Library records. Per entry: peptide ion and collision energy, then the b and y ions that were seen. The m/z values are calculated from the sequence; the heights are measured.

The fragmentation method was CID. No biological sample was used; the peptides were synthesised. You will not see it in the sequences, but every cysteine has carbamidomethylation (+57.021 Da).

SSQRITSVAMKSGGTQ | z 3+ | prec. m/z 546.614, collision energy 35
746.3828 1.00 <b15(2+)>
708.3345 0.45 <y7>
465.7538 0.44 <b9(2+)>
779.3716 0.42 <y8>
430.2352 0.35 <b8(2+)>
449.1991 0.29 <y5>
595.3215 0.27 <b11(2+)>
577.2940 0.22 <y6>
531.2740 0.21 <b10(2+)>
859.4632 0.20 <b8>
667.3483 0.18 <b13(2+)>
673.3628 0.16 <b6>
483.2397 0.14 <y10(2+)>
668.3561 0.12 <y13(2+)>
638.8375 0.12 <b12(2+)>
390.1895 0.11 <y8(2+)>
695.8590 0.10 <b14(2+)>
1061.5408 0.10 <b10>
760.3948 0.09 <b7>
732.3854 0.09 <y14(2+)>
439.7237 0.08 <y9(2+)>
930.5003 0.08 <b9>
380.7010 0.05 <b7(2+)>
572.3151 0.05 <b5>
337.1850 0.05 <b6(2+)>
354.6709 0.05 <y7(2+)>
362.1670 0.04 <y4>
459.2310 0.04 <b4>
878.4400 0.03 <y9>
305.1456 0.03 <y3>
965.4720 0.03 <y10>
590.3055 0.03 <y12(2+)>
303.1299 0.03 <b3>
248.1241 0.02 <y2>
230.1192 0.02 <b4(2+)>
289.1506 0.01 <y6(2+)>
1066.5198 0.01 <y11>
175.0713 0.01 <b2>
1189.6357 0.01 <b11>

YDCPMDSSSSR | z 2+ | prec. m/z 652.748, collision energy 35
866.3672 1.00 <y8>
513.7026 0.91 <y9(2+)>
439.1282 0.42 <b3>
523.2471 0.17 <y5>
1026.3979 0.12 <y9>
638.2740 0.12 <y6>
782.2484 0.08 <b6>
279.0975 0.05 <b2>
436.2150 0.05 <y4>
769.3145 0.04 <y7>
349.1830 0.04 <y3>
571.2161 0.03 <y10(2+)>
433.6873 0.03 <y8(2+)>
667.2214 0.03 <b5>
869.2804 0.02 <b7>
956.3124 0.02 <b8>
1141.4248 0.02 <y10>
262.1272 0.01 <y5(2+)>
262.1510 0.01 <y2>
536.1810 0.01 <b4>
1043.3445 0.01 <b9>
385.1609 0.01 <y7(2+)>
1130.3765 0.01 <b10>

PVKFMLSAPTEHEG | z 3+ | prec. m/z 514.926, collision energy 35
669.2839 1.00 <y6>
335.1456 0.73 <y6(2+)>
437.7464 0.34 <b8(2+)>
716.4164 0.22 <b6>
874.4855 0.18 <b8>
358.7118 0.18 <b6(2+)>
414.1801 0.12 <y8(2+)>
827.3530 0.12 <y8>
673.8241 0.11 <y12(2+)>
740.3210 0.09 <y7>
370.6641 0.09 <y7(2+)>
572.2311 0.09 <y5>
486.2728 0.09 <b9(2+)>
471.1834 0.08 <y4>
803.4484 0.07 <b7>
603.3323 0.06 <b5>
723.3583 0.06 <y13(2+)>
470.7222 0.04 <y9(2+)>
402.2278 0.04 <b7(2+)>
342.1408 0.03 <y3>
472.2918 0.03 <b4>
197.1284 0.03 <b2>
325.2234 0.02 <b3>
205.0819 0.02 <y2>
734.3687 0.02 <b13(2+)>
302.1698 0.02 <b5(2+)>
163.1153 0.01 <b3(2+)>
601.3179 0.01 <b11(2+)>
609.7766 0.01 <y11(2+)>
940.4371 0.01 <y9>
236.0953 0.01 <y4(2+)>
536.2424 0.01 <y10(2+)>
236.6496 0.01 <b4(2+)>
1218.5459 0.01 <y11>
1071.4775 0.01 <y10>

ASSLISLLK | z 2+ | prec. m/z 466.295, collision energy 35
773.5131 1.00 <y7>
573.3970 0.81 <y5>
460.3130 0.46 <y4>
686.4811 0.22 <y6>
785.4767 0.22 <b8>
387.2602 0.18 <y7(2+)>
159.0764 0.16 <b2>
359.1925 0.16 <b4>
260.1969 0.10 <y2>
373.2809 0.09 <y3>
147.1128 0.08 <y1>
672.3926 0.06 <b7>
472.2766 0.06 <b5>
430.7762 0.06 <y8(2+)>
860.5452 0.05 <y8>
559.3086 0.05 <b6>
246.1084 0.03 <b3>
343.7442 0.01 <y6(2+)>
287.2021 0.01 <y5(2+)>